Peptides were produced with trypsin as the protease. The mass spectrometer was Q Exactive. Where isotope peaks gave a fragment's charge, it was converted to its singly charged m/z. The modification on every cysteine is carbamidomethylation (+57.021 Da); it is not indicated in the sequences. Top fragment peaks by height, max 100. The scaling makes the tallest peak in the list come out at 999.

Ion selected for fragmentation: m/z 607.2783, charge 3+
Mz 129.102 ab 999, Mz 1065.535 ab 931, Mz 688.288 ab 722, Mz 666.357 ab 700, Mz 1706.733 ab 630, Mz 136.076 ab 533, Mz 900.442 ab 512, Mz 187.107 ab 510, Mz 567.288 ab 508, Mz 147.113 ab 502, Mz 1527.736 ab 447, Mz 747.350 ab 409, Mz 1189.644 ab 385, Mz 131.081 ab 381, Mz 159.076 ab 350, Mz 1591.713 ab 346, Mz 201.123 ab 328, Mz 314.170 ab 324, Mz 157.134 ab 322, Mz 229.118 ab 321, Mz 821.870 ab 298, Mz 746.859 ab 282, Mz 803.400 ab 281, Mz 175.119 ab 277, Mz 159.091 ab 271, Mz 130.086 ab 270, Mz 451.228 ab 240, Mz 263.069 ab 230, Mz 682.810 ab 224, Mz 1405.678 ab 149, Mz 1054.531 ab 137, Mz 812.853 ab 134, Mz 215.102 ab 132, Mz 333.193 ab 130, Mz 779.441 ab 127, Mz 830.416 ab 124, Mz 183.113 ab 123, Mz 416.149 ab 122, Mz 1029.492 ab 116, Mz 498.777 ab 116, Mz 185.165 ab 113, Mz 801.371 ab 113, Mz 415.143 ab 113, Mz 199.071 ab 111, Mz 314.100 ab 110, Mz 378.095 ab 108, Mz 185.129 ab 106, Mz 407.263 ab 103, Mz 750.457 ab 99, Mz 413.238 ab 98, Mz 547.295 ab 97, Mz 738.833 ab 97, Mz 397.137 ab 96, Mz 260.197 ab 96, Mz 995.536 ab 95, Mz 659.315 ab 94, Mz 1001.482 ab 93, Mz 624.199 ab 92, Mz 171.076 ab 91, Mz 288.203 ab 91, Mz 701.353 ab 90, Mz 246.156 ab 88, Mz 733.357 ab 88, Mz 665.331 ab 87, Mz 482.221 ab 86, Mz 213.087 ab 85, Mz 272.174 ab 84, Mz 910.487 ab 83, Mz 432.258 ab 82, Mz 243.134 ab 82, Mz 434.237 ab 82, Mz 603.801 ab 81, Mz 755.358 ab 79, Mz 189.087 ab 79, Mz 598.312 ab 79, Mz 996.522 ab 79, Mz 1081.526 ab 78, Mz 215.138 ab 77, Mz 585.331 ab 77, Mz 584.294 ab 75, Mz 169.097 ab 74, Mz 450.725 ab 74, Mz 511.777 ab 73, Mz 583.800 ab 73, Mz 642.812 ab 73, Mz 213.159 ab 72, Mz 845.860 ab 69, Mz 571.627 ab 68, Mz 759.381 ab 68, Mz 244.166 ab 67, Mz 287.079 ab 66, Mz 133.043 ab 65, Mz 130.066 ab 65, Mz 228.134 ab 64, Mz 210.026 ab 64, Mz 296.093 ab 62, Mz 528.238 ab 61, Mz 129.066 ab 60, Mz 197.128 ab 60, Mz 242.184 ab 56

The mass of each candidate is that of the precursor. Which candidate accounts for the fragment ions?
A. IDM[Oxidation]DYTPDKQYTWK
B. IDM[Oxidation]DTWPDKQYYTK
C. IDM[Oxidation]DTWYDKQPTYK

IDM[Oxidation]DYTPDKQYTWK, labeled A. Series b and y, matched ions: 9 for A, 5 for B and 5 for C.

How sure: 99%
What each peak is: 129.102 -> y1-H2O; 130.086 -> y1-NH3; 136.076 -> imm Y; 147.113 -> y1; 159.091 -> imm W; 201.123 -> a2; 229.118 -> b2; 333.193 -> y2; 378.095 -> int(DM[Oxidation]D); 434.237 -> y3; 583.800 -> y9 2+; 665.331 -> y10 2+; 1065.535 -> y8; 1591.713 -> y12; 1706.733 -> y13